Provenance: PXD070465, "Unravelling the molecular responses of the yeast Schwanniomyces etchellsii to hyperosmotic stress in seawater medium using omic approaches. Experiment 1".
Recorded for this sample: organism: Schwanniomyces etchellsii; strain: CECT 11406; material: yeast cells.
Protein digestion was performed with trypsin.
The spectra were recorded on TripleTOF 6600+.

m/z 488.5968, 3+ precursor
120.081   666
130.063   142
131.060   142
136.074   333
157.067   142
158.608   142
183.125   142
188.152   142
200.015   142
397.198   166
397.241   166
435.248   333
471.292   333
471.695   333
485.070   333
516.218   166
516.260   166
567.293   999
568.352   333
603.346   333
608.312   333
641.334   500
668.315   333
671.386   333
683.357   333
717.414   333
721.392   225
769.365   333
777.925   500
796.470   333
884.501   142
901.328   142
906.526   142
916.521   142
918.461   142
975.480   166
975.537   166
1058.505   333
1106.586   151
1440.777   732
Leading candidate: FIIPPEVTADYAK
Confidence: moderate, 75%
Close rivals: none
Measured neutral mass: 1462.769 Da
Fragment matches:
* 668.315 = y6
* 471.292 = b4
* 568.352 = b5
* 796.470 = b7
* 975.480 = y9-H2O
* 120.081 = immonium F
* 136.074 = immonium Y